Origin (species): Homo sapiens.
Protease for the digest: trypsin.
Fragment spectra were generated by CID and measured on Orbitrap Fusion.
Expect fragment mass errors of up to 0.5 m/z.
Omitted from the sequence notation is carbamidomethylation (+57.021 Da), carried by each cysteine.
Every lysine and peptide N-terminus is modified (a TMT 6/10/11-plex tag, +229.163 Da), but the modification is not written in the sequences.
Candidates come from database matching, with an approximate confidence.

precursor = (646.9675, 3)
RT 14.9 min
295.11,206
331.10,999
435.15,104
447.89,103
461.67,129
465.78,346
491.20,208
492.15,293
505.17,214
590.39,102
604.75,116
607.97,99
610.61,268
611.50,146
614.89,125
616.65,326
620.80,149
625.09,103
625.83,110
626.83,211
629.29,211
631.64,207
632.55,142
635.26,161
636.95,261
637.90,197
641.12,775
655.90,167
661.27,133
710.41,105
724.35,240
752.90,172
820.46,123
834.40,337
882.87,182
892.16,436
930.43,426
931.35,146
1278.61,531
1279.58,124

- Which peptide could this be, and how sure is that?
  RCDTCSPGFHGYPR
Assignment confidence: 99%

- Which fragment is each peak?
  435.15 y3 +YPR | 492.15 y4 +G | 629.29 y5 +H | 930.43 y8 +PGF | 465.78 y8(2+) | 1278.61 y11 +TCS | 661.27 b3 +RCD | 331.10 b3(2+) | 461.67 b5(2+) +TC | 505.17 b6(2+) +S | 655.90 b9(2+) +PGF | 724.35 b10(2+) +H | 752.90 b11(2+) +G | 834.40 b12(2+) +Y | 882.87 b13(2+) +P | 641.12 precursor-18(3+) | 931.35 y8+i | 1279.58 y11+i